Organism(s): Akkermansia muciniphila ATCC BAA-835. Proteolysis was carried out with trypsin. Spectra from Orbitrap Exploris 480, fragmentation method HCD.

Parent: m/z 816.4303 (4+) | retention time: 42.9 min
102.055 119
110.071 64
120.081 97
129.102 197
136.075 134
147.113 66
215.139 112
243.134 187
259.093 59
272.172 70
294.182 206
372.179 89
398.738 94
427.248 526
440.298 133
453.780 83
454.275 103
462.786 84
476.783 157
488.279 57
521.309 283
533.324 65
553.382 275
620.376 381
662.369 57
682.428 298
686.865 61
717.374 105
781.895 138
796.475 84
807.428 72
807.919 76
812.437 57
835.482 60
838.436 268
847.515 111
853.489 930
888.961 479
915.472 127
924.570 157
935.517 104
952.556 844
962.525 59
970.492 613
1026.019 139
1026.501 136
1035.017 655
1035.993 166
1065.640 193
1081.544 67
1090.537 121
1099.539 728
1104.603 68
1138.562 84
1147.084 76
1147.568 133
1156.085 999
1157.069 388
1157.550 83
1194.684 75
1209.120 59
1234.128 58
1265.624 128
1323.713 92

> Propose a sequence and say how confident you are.
RVALLENGVLEEYTIEREGEDNIVGGIFK
Estimated confidence: 99%
Other candidates: -

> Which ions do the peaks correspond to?
147.113,y1
294.182,y2
521.309,y5
620.376,y6
962.525,y9
717.374,y13++
781.895,y14++
838.436,y15++
888.961,y16++
970.492,y17++
1035.017,y18++
1099.539,y19++
1156.085,y20++
1234.128,y22++
440.298,b4
553.382,b5
682.428,b6
796.475,b7
398.738,b7++
853.489,b8
427.248,b8++
952.556,b9
476.783,b9++
1065.640,b10
533.324,b10++
1194.684,b11
662.369,b12++
1265.624,b22++
129.102,y1-H2O
1026.019,y18-H2O++
1026.501,y18-NH3++
1090.537,y19-H2O++
1147.568,y20-NH3++
120.081,b2-NH3++
835.482,b8-H2O
215.139,int TI
243.134,int LE
259.093,int EE
372.179,int LEE
102.055,immonium E
136.075,immonium Y

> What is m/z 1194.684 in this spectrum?
m/z 1194.684 is identified as b11, representing the first 11 residues (RVALLENGVLE), charge 1+.